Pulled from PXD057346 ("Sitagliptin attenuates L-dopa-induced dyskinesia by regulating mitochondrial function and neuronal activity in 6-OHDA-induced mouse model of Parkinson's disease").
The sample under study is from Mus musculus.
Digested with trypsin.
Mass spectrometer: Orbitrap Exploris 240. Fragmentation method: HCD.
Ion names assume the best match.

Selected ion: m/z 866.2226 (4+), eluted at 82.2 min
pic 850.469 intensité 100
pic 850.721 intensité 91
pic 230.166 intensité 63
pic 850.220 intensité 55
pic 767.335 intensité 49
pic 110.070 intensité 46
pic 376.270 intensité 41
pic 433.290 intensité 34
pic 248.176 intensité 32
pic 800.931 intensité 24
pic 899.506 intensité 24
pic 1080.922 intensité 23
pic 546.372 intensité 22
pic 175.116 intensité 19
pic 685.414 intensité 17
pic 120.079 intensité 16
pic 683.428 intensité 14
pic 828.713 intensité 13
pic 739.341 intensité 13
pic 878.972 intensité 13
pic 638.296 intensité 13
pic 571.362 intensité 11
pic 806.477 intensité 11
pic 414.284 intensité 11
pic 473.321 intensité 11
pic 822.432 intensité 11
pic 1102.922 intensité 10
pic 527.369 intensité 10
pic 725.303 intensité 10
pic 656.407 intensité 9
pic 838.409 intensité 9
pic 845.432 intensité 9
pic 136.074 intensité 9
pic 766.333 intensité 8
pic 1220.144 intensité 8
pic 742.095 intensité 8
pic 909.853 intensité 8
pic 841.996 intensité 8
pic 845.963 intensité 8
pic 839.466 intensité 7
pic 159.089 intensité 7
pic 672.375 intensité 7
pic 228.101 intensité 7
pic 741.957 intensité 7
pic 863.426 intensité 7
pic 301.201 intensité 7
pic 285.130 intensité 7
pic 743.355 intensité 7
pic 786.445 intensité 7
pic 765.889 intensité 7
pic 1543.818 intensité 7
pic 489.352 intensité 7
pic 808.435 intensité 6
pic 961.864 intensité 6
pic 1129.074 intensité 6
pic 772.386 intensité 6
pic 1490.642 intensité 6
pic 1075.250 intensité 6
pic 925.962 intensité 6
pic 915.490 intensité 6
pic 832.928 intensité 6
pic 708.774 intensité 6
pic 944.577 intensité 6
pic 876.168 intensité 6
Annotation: precursor-64^4+ isotope (850.47), precursor-64^4+ 2nd isotope (850.72), whole tag (230.17), precursor-64^4+ (850.22), y12-64^2+ (800.93), b12^2+ (899.51), y1 (175.12), b8^2+ (685.41), b6^2+ (571.36), b10^2+ (806.48), b2 (414.28), b3 (527.37), b4 (656.41), b11^2+ (842.00), b9^2+ (741.96), b1 (301.20), b19^3+ (961.86), y7-64 (772.39), y14^2+ (925.96), y12^2+ (832.93), b17^3+ (876.17)
Plausible peptides:
1. [TMT6plex]-ALIEQK[TMT6plex]VELEADLQTK[TMT6plex]EQEM[Oxidation]GSLR (confidence 90%)
PTMs: a TMT 6/10/11-plex tag on the N-terminus, a TMT 6/10/11-plex tag on K6, a TMT 6/10/11-plex tag on K16 and oxidation on M20 | Molecular formula: C141[13C]12H260N35[15N]3O49S | Calculated monoisotopic mass: 3460.9056 Da | Explained intensity: 47% | Cleavages seen: 13 of 23 | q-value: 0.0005 | Observed mass: 3460.861 Da | Order not shown by the fragments: Q5-K6, V7-E8, L13-E17, Q18-E19, M20-L23